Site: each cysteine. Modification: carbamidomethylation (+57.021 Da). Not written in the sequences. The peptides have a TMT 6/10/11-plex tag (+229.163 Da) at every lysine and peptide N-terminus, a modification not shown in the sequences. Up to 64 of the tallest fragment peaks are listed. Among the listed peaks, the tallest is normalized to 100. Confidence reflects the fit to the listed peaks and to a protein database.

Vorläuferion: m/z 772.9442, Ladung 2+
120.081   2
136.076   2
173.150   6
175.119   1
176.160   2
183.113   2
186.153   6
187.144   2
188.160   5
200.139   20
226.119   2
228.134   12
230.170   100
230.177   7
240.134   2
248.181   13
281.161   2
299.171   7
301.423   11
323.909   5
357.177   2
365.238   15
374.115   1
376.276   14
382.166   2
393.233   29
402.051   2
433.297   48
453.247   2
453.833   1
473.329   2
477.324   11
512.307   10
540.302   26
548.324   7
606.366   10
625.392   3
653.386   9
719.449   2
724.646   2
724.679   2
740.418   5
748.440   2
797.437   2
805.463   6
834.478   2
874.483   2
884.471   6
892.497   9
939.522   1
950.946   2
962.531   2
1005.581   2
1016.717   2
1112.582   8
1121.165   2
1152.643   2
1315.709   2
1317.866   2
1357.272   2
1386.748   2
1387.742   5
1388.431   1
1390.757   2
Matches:
1) YFLSGSLDGK | 99%
Modified residues: only the fixed ones
Formula: C66[13C]8H115N13[15N]2O20
Cleavages seen: 9 of 9
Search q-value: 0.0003
Protein match: WD repeat-containing protein 44 (Wdr44, Q6NVE8)
Taxon: Mus musculus
Order not shown by the fragments: none
Fragment ions:
y(1)+: 376.28
y(2)+: 433.30
y(3)+: 548.32
y(5)+: 748.44
y(6)+: 805.46
y(7)+: 892.50
y(8)+: 1005.58
y(9)+: 1152.64
b(1)+: 393.23
b(2)+: 540.30
b(3)+: 653.39
b(4)+: 740.42
b(5)+: 797.44
b(6)+: 884.47
b(8)+: 1112.58
y(7)-H2O+: 874.48
a(1)+: 365.24
a(2)+: 512.31
a(3)+: 625.39
F immonium: 120.08
Y immonium: 136.08
cleaved tag: 230.17

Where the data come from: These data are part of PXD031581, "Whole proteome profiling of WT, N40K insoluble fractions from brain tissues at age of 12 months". Sample origin: Mus musculus. Proteolysis: trypsin. The measurements used Q Exactive HF as the mass spectrometer and HCD for fragmentation.